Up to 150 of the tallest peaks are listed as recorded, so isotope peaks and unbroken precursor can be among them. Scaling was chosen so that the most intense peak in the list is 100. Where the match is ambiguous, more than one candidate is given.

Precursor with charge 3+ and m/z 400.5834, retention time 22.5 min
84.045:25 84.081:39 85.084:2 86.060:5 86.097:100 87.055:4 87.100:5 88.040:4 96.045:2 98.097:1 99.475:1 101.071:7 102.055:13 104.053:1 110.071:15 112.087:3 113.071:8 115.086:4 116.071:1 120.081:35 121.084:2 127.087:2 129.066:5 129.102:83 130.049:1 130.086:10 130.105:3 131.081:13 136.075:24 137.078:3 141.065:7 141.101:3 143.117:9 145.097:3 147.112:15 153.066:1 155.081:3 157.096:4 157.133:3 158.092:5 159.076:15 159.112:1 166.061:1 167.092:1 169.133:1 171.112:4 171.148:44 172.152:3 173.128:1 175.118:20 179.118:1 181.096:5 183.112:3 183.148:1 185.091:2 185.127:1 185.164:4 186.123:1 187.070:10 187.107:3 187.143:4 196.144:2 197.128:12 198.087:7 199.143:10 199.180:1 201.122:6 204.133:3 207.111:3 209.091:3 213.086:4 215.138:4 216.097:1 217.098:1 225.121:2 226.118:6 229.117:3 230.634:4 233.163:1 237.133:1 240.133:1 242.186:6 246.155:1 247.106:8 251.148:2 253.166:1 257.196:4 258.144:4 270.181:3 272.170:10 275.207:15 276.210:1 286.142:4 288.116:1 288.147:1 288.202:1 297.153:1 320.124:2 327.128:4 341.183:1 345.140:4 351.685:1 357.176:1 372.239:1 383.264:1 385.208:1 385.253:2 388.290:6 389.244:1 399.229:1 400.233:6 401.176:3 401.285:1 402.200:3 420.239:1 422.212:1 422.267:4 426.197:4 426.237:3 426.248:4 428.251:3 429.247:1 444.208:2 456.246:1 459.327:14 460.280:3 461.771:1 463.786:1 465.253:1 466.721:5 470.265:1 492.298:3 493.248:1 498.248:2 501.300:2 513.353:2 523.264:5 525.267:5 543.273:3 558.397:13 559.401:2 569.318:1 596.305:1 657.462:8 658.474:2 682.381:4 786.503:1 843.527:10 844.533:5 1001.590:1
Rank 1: VVGTGEVVAIKK [very strong, 99%]
Modifications: none | Formula: C54H98N14O16 | Intensity explained: 52% | Cleavages seen: 9 of 11 | Source protein: Protein kinase domain-containing protein (PTTT1_LOCUS14661, A0A8J9T9N7) | Position in protein: 94-105 | Organism: Phaeodactylum tricornutum | Order taken from the database: G3-T4
Fragment matches:
147.112 → y1 +K
275.207 → y2 +K
388.290 → y3 +I
459.327 → y4 +A
558.397 → y5 +V
657.462 → y6 +V
786.503 → y7 +E
843.527 → y8 +G
422.267 → y8²⁺
1001.590 → y10 +GT
501.300 → y10²⁺
199.143 → b2 +VV
543.273 → b6
129.102 → y1-H2O
130.086 → y1-NH3
257.196 → y2-H2O
463.786 → y9-H2O²⁺
492.298 → y10-H2O²⁺
525.267 → b6-H2O
171.148 → a2
198.087 → int(GTG-H2O)
216.097 → int(GTG)
240.133 → int(VGT-H2O)
258.144 → int(VGT)
270.181 → int(VVA)
288.116 → int(TGE)
345.140 → int(GTGE)
383.264 → int(VVAI)
385.208 → int(GEVV)
84.045 → E-H2O immonium
84.081 → K-NH3 immonium
86.097 → L/I immonium
102.055 → E immonium
85.084 → K-NH3 immonium iso1
87.100 → L/I immonium iso1
130.105 → y1-H2O iso1
172.152 → a2 iso1
276.210 → y2 iso1
559.401 → y5 iso1
844.533 → y8 iso1

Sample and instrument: Organism(s): Phaeodactylum tricornutum. Experimental condition: material: cells. For digestion, trypsin was used. These spectra were measured on Q Exactive Plus.